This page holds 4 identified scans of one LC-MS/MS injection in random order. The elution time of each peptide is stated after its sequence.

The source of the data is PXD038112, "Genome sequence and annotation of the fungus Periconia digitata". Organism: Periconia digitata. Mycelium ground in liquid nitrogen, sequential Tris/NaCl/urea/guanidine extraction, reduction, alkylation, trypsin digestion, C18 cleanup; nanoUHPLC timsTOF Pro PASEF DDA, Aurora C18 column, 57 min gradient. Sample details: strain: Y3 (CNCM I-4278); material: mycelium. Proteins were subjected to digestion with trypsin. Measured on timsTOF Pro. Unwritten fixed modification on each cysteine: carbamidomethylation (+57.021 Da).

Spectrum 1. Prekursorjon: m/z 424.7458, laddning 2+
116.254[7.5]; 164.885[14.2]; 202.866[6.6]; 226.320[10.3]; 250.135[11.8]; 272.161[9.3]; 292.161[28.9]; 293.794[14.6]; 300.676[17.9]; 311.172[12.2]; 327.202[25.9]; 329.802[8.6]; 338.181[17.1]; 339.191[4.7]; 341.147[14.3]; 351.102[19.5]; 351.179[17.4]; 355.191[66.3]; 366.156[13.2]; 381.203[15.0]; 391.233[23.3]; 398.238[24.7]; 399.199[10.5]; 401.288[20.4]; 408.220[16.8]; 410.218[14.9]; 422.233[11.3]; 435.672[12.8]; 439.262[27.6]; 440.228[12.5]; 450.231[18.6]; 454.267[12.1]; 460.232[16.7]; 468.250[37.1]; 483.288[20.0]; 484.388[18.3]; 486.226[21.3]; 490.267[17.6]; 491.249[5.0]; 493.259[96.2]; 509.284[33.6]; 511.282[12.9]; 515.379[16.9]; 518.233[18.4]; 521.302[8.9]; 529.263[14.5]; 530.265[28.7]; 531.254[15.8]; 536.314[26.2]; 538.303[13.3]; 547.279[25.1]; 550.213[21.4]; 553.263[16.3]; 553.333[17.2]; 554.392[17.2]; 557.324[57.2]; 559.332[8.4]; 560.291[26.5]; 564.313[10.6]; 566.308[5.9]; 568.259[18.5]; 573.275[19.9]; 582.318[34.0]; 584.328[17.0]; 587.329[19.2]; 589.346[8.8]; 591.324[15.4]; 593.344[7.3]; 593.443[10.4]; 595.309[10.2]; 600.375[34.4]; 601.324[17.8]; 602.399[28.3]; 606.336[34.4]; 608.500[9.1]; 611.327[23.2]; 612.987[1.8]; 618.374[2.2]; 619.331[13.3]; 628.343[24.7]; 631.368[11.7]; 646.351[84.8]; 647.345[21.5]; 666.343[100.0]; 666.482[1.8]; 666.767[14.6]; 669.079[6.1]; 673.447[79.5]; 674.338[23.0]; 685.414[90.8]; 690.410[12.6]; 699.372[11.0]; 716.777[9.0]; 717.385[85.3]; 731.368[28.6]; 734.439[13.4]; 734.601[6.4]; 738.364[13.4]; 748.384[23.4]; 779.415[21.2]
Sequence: YKPGTVAL, firm, 98%
Peak labels:
- 292.161: b2
- 355.191: internal PGTV
- 529.263: b5-18
- 547.279: b5
- 557.324: y6
- 628.343: b6-18
- 646.351: b6
- 685.414: y7
- 699.372: b7-18
- 717.385: b7
RT: 17.0 min

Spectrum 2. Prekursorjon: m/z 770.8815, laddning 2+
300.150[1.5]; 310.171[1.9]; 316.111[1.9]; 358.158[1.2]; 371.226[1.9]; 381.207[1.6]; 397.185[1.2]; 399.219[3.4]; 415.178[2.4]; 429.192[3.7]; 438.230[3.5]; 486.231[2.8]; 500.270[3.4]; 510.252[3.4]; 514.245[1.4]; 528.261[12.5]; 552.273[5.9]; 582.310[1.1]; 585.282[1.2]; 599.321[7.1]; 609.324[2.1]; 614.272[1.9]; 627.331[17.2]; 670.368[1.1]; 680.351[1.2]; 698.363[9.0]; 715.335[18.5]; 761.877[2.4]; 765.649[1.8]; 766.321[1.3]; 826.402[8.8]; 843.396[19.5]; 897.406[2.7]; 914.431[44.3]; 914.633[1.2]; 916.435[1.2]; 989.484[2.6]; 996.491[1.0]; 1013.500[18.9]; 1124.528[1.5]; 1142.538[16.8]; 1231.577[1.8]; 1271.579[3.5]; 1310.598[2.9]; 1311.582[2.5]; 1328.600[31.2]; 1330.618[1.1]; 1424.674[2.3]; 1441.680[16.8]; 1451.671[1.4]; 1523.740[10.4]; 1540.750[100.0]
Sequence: VLGEEVAQYNGAYK, firm, 99%
Peak labels:
- 300.150: internal LGE
- 310.171: y2
- 316.111: internal GEE
- 358.158: internal EEV
- 371.226: a4
- 381.207: y3
- 399.219: b4
- 415.178: internal GEEV
- 429.192: internal LGEE
- 438.230: y4
- 500.270: a5
- 510.252: b5-18
- 528.261: b5
- 552.273: y5
- 609.324: b6-18
- 627.331: b6
- 670.368: a7
- 680.351: b7-18
- 698.363: b7
- 715.335: y6
- 761.877: p-18^2+
- 843.396: y7
- 897.406: y8-17
- 914.431: y8
- 989.484: b9
- 1013.500: y9
- 1124.528: y10-18
- 1142.538: y10
- 1231.577: b12
- 1271.579: y11
- 1310.598: y12-18
- 1311.582: y12-17
- 1328.600: y12
- 1424.674: y13-17
- 1441.680: y13
- 1540.750: p
RT: 22.8 min

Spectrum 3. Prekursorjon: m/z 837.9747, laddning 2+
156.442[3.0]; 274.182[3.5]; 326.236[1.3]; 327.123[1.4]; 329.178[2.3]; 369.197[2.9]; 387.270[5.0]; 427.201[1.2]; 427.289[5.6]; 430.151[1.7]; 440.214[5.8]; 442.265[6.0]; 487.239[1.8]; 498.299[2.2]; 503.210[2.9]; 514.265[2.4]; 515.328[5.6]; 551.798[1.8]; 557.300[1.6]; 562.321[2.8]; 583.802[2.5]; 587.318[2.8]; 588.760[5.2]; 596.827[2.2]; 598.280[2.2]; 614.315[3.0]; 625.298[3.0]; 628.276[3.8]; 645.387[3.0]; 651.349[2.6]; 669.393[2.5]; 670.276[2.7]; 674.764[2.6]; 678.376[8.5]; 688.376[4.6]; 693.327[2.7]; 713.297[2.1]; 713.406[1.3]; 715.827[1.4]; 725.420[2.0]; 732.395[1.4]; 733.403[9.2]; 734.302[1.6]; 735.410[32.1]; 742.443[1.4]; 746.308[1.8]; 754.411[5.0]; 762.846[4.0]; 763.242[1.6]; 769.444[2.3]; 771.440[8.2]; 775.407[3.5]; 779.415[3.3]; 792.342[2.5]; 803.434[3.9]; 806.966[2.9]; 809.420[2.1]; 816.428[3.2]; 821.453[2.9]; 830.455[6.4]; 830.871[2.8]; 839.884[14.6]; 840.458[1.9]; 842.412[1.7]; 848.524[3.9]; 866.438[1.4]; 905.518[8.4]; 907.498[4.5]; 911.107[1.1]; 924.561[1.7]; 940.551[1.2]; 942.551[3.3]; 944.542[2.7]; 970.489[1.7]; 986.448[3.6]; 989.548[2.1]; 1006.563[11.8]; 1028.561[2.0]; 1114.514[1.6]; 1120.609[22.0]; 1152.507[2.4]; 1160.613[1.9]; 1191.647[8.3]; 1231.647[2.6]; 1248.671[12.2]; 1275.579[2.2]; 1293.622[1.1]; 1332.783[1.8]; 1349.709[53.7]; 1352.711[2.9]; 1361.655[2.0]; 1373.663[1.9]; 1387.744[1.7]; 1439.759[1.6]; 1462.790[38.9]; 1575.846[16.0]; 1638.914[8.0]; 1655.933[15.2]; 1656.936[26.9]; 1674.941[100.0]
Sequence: VLITGANTGIGYQIVR, firm, 99%
Peak labels:
- 274.182: y2
- 329.178: internal TGIG
- 387.270: y3
- 427.289: b4
- 498.299: y4-17
- 515.328: y4
- 551.798: y10-18^2+
- 587.318: y11-18^2+
- 669.393: b7
- 735.410: y6
- 905.518: y8
- 940.551: b10
- 989.548: y9-17
- 1006.563: y9
- 1120.609: y10
- 1160.613: b12
- 1191.647: y11
- 1231.647: y12-17
- 1248.671: y12
- 1349.709: y13
- 1462.790: y14
- 1674.941: p
RT: 31.7 min

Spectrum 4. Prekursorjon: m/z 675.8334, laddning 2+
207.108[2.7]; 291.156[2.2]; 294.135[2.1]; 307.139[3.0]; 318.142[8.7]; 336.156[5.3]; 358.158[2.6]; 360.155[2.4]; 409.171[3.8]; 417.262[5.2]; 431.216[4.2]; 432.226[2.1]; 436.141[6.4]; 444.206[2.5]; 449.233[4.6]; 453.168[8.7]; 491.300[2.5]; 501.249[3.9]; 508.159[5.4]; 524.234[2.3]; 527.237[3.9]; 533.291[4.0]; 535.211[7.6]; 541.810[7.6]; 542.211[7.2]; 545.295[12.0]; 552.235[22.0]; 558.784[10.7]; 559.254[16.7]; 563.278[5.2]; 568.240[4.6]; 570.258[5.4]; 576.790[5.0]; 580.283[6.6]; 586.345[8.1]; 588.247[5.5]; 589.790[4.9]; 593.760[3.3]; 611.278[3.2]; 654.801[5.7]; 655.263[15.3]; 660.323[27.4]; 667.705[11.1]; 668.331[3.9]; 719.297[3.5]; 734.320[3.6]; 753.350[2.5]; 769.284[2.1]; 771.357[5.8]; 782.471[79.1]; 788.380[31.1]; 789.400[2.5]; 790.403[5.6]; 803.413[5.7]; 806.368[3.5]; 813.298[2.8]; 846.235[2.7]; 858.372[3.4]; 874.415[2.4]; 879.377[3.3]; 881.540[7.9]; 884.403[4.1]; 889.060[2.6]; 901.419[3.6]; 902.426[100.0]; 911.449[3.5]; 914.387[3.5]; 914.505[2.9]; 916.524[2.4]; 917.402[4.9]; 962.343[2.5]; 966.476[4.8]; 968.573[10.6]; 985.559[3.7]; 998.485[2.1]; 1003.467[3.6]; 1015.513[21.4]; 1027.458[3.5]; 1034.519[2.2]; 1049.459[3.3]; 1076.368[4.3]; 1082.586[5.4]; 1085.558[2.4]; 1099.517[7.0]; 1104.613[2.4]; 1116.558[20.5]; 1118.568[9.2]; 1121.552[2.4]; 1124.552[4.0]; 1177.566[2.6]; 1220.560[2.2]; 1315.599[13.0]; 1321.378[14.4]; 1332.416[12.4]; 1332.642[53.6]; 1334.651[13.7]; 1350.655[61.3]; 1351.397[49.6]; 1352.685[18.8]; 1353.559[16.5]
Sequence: SFTLNQDEAVAR, firm, 99%
Peak labels:
- 207.108: a2
- 318.142: b3-18
- 336.156: b3
- 449.233: b4
- 545.295: y5
- 558.784: y10^2+
- 563.278: b5
- 660.323: y6
- 771.357: y7-17
- 788.380: y7
- 806.368: b7
- 884.403: y8-18
- 902.426: y8
- 917.402: b8-18
- 998.485: y9-17
- 1015.513: y9
- 1099.517: y10-17
- 1116.558: y10
- 1350.655: p
RT: 21.3 min